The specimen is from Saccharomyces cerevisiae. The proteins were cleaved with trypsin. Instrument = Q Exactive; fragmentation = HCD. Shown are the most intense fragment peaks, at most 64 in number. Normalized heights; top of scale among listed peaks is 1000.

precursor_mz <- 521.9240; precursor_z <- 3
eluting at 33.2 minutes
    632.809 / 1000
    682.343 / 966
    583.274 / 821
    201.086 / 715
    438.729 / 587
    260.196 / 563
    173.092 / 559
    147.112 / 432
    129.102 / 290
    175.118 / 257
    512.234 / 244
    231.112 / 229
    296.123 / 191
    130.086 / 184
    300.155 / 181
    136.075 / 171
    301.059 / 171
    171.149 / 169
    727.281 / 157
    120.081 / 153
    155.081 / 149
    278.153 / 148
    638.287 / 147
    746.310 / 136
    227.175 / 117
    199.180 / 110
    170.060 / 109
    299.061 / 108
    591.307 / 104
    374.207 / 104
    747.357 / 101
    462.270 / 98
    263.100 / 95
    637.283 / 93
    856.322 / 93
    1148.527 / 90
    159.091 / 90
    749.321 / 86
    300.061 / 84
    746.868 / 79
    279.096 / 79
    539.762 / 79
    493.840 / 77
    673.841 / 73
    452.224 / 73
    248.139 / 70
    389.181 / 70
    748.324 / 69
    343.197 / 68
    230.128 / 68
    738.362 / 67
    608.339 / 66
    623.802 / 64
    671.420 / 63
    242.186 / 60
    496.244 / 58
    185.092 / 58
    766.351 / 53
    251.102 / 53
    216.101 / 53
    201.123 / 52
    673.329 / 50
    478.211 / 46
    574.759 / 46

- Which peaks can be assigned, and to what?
  y1 +R at 175.118 | y4 +SSL at 462.270 | y5 +E at 591.307 | y6 2+ +R at 374.207 | y7 2+ +E at 438.729 | y8 2+ +D at 496.244 | y9 2+ +S at 539.762 | y10 2+ +S at 583.274 | y11 2+ +V at 632.809 | y12 2+ +V at 682.343 | y13 2+ +E at 746.868 | b2 +AE at 201.086 | b3 +V at 300.155 | y10-NH3 2+ at 574.759 | y11-H2O 2+ at 623.802 | a2 at 173.092 | internal SL at 201.123

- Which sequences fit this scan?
  - AEVVSSDERESSLR [0.99]

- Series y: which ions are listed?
  y1, y4, y5, y6, y7, y8, y9, y10, y11, y12 and y13.

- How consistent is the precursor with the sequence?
  Since the calculated m/z is 521.9252, the error works out to -2.2 ppm.

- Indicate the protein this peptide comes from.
  Pentafunctional AROM polypeptide (ARO1, P08566), residues 259 to 272.